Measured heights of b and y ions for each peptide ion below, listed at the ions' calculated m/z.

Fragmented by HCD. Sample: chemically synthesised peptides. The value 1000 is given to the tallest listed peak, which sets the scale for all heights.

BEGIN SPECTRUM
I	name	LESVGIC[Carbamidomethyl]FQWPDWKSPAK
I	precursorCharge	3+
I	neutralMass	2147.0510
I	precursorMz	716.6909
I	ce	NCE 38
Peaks
147.113;250 y1
218.150;120 y2
243.134;810 b2
315.203;450 y3
330.166;240 b3
358.708;10 y6²⁺
402.235;630 y4
464.748;60 y8²⁺
486.256;50 b5
530.330;230 y5
695.351;20 y11²⁺
716.409;470 y6
775.366;70 y12²⁺
831.436;120 y7
928.489;1000 y8
1114.568;280 y9
1242.627;40 y10
1389.695;70 y11
1549.726;50 y12
END SPECTRUM

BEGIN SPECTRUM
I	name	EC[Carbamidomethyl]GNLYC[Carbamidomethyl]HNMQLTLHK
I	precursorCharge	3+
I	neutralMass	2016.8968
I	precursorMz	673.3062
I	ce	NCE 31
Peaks
147.113;240 y1
284.172;790 y2
290.081;330 b2
397.256;250 y3
498.303;370 y4
561.298;360 y9²⁺
611.388;330 y5
641.313;860 y10²⁺
722.845;1000 y11²⁺
739.446;210 y6
779.387;480 y12²⁺
836.408;160 y13²⁺
864.919;890 y14²⁺
870.487;220 y7
984.530;370 y8
1121.588;200 y9
1281.619;140 y10
END SPECTRUM

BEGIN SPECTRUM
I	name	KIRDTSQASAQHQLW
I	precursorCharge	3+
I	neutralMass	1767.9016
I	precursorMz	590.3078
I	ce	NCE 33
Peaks
205.097;1000 y1
257.161;30 b4²⁺
307.685;30 b5²⁺
318.181;280 y2
351.201;280 b6²⁺
398.287;40 b3
415.230;460 b7²⁺
435.217;10 y7²⁺
446.240;50 y3
450.749;260 b8²⁺
494.265;110 b9²⁺
513.314;130 b4
529.783;120 b10²⁺
583.299;170 y4
593.812;280 b11²⁺
614.362;60 b5
662.342;700 b12²⁺
701.394;130 b6
711.357;50 y5
726.371;490 b13²⁺
764.369;20 y13²⁺
782.394;70 y6
782.913;180 b14²⁺
820.911;30 y14²⁺
829.453;150 b7
869.426;150 y7
900.490;70 b8
940.464;120 y8
987.522;20 b9
1058.559;50 b10
1186.617;120 b11
END SPECTRUM

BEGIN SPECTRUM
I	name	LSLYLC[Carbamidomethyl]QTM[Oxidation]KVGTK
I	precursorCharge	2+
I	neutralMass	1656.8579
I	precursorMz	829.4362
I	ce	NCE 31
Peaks
147.113;263 y1
201.123;305 b2
248.160;158 y2
305.182;716 y3
314.207;453 b3
404.250;253 y4
477.271;453 b4
532.345;242 y5
534.762;137 y9²⁺
590.355;105 b5
591.305;284 y10²⁺
672.836;579 y11²⁺
679.381;105 y6
729.378;379 y12²⁺
772.894;389 y13²⁺
780.428;263 y7
878.444;53 b7
908.487;305 y8
1068.518;1000 y9
1181.602;631 y10
1344.665;274 y11
1353.691;137 b11
1457.749;53 y12
1511.760;32 b13
END SPECTRUM

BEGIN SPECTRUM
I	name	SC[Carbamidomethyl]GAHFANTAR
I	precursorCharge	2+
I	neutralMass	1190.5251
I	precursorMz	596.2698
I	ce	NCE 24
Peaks
175.119;210 y1
248.070;250 b2
305.091;360 b3
376.129;200 b4
408.709;760 y7²⁺
472.738;1000 y9²⁺
513.187;540 b5
532.284;670 y5
552.754;360 y10²⁺
660.256;360 b6
679.352;890 y6
816.411;680 y7
944.470;830 y9
END SPECTRUM

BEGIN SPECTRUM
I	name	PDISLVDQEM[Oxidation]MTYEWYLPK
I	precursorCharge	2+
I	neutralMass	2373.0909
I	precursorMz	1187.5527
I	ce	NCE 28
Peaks
147.113;54 y1
213.087;351 b2
244.166;1000 y2
326.171;351 b3
357.250;432 y3
413.203;270 b4
520.313;216 y4
526.287;514 b5
625.356;459 b6
706.392;189 y5
740.383;432 b7
835.435;162 y6
868.441;162 b8
997.484;189 b9
998.498;189 y7
1099.546;162 y8
1377.622;216 y10
1506.664;81 y11
1749.750;162 y13
END SPECTRUM

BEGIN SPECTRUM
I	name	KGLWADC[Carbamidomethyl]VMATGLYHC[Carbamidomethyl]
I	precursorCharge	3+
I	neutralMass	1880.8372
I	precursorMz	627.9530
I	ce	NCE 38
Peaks
179.048;460 y1
186.124;20 b2
299.208;70 b3
316.107;1000 y2
336.179;20 b6²⁺
416.195;20 b7²⁺
479.171;310 y3
485.287;150 b4
556.324;180 b5
592.255;70 y4
649.276;240 y5
671.351;270 b6
750.324;210 y6
821.361;180 y7
831.382;410 b7
930.450;340 b8
952.402;80 y8
1061.491;50 b9
1132.528;20 b10
END SPECTRUM